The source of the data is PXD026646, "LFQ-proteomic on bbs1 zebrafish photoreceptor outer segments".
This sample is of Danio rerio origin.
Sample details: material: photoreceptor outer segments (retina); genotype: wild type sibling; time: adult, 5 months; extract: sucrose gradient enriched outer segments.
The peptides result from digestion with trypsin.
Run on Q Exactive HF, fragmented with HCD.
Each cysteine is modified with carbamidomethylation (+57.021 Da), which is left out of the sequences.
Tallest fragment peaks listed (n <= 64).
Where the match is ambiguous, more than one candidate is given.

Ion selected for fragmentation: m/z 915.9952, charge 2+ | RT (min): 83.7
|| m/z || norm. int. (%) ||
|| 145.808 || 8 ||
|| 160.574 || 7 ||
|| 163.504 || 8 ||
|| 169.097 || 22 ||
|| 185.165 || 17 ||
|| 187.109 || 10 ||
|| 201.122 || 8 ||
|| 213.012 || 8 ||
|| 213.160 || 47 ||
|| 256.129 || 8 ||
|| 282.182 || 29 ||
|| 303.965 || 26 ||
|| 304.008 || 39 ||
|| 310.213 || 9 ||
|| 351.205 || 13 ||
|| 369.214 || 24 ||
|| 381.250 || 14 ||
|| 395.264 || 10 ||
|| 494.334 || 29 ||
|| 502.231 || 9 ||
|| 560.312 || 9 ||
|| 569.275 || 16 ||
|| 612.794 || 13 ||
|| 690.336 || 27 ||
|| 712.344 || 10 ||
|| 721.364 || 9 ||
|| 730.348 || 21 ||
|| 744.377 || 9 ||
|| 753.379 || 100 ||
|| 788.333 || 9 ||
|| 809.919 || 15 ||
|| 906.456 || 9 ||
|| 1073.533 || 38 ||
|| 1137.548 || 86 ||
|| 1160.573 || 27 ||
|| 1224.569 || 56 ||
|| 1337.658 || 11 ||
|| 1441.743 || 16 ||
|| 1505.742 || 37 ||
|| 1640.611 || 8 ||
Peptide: VLLPALSPTMTM(ox)GTVQR
ID confidence: 0.45
Other candidates: VLLPALSPTM(ox)TMGTVQR 0.45
Localization is not certain.
Taxon: Danio rerio
Neutral mass: 1829.976 Da
Peak labels (top candidate):
- 169.097: int. PA
- 185.165: a2+
- 201.122: int. LS
- 213.160: b2+
- 282.182: int. LPA
- 369.214: int. PALS
- 395.264: int. LLPA
- 494.334: b5+
- 560.312: y5+
- 569.275: y10++
- 612.794: y11++
- 744.377: y14-H2O++
- 753.379: y14++
- 809.919: y15++
- 1137.548: y10+
- 1160.573: y11-CH4SO+
- 1224.569: y11+
- 1337.658: y12+
- 1441.743: y14-CH4SO+
- 1505.742: y14+